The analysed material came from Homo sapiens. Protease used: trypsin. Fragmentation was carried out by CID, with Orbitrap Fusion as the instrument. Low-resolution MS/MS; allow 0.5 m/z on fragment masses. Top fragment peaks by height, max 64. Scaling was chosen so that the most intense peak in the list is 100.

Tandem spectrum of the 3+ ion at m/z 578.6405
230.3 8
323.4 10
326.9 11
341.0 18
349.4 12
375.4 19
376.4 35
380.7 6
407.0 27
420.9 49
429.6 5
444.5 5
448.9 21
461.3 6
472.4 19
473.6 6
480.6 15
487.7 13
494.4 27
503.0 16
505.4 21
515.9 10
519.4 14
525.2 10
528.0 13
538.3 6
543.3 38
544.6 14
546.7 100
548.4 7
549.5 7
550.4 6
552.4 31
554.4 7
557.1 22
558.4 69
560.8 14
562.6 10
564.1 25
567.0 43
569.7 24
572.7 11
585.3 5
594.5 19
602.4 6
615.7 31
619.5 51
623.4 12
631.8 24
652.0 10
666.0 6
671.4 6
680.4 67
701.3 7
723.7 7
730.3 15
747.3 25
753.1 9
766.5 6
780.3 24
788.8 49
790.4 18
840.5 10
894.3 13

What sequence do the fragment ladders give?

Neutral mass 1732.900 Da (precursor m/z 578.6405, 3+).

In the y series, reading runs from the C-terminus and begins at water plus a proton (19.018):
y1 376.4: +357.4 = K(+229.16)
y2 505.4: +129.0 = E
y3 619.5: +114.1 = N
y4 747.3: +127.8 = Q
Intact peptide (MH+) less the final y ion: 986.6 = a gap, left open

In the b series, reading runs from the N-terminus and begins at a proton (1.007):
b2 472.4: +471.4 = a gap that could be E + L/I, or N + Q, after taking off the terminal +229.16
b3 543.3: +70.9 = A
b4 680.4: +137.1 = H
b5 840.5: +160.1 = C(+57.02)

Between the cleavages of b 840.5 and y 747.3, by the precursor mass: 147.1 = F

Combined: [gap 471.4]AHC[Carbamidomethyl]FQNEK[TMT6plex]. These steps give only the mass of each gap.

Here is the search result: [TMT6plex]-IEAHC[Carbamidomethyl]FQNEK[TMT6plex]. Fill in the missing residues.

471.4 = [TMT6plex]-IE (calculated 471.290)
Total: 1732.897 Da calculated, 1732.900 Da from the precursor.

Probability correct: 99%
Peak identities: 558.4 b7²⁺, 680.4 b4, 619.5 y3, 420.9 b5²⁺, 543.3 b3, 376.4 y1, 615.7 b8²⁺, 494.4 b6²⁺, 747.3 y4, 631.8 y8²⁺, 505.4 y2, 472.4 b2, 341.0 b4²⁺, 528.0 y6²⁺, 572.7 p-H2O³⁺, 840.5 b5, 549.5 b7-H2O²⁺, 473.6 b2+i, 602.4 y3-NH3, 444.5 a2